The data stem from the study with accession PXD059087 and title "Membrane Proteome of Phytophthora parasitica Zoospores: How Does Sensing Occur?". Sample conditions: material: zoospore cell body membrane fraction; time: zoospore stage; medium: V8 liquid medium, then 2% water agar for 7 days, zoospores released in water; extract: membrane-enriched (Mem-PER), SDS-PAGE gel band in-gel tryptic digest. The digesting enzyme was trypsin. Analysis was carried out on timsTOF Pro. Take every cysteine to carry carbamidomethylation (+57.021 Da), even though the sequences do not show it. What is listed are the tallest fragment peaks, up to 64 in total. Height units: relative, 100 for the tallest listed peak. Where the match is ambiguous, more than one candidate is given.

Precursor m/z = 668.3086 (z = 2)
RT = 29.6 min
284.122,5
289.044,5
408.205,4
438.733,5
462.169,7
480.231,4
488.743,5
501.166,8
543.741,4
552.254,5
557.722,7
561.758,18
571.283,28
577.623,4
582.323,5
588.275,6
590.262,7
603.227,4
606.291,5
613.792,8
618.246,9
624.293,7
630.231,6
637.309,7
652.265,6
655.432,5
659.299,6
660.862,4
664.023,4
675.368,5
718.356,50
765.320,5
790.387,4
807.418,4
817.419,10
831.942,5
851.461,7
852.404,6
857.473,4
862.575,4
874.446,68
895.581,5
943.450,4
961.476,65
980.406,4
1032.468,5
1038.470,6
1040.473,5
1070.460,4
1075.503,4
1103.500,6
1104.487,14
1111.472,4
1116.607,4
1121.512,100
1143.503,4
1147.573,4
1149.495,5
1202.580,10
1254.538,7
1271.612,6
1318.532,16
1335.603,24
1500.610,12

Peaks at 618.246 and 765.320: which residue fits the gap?
Measured gap 147.074 versus residue mass 147.068: a match to phenylalanine (F).

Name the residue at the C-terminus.
H, histidine.

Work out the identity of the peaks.
571.28 y5
718.36 y6 +F
817.42 y7 +V
874.45 y8 +G
961.48 y9 +S
1121.51 y10 +C
462.17 b4
618.25 b6 +GV
765.32 b7 +F
980.41 b9 +NT
943.45 y9-H2O
1103.50 y10-H2O
1104.49 y10-NH3
552.25 y10-H2O++
1202.58 y11-H2O
1075.50 b10-H2O
590.26 a6
659.30 prec-H2O++
1335.60 prec

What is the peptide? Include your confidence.
DVCSGVFNTLSH - 99%

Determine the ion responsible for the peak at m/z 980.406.
The ion at m/z 980.406 is b9, corresponding to the first 9 residues (DVCSGVFNT), charge 1+.